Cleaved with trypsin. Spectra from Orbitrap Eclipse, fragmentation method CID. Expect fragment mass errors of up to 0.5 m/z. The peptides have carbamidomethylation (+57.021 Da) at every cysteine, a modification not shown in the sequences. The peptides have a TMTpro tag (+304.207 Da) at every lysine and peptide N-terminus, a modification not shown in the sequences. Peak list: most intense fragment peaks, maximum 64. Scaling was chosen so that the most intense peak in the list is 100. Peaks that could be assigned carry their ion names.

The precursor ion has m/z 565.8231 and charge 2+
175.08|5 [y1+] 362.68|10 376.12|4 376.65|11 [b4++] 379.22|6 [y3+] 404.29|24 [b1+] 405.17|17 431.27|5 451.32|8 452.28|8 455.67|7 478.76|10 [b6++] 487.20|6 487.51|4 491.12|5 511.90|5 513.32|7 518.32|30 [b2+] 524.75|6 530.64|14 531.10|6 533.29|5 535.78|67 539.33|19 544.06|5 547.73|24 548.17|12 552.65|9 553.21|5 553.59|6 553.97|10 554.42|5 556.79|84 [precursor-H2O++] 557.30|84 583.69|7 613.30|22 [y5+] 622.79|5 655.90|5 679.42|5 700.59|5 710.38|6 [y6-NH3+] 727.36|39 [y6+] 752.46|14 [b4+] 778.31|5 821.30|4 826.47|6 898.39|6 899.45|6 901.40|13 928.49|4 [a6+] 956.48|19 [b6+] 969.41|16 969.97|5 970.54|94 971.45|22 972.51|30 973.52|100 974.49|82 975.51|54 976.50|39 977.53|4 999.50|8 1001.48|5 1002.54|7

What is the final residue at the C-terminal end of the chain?
That is arginine (R).

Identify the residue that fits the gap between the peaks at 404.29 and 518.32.
The distance between the peaks is 114.03, which fits the residue mass of asparagine (N), 114.04.

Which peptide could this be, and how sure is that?
VNPHGFR
Match confidence: 0.95
Runners-up: nothing close

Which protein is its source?
Small ribosomal subunit protein uS3 (rpsC, A0A291QDP0), residues 5 to 11.

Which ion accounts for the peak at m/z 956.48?
The peak at m/z 956.48 is assigned to b6+, which represents the first 6 residues (VNPHGF), charge 1+.

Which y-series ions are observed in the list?
y1, y3, y5 and y6.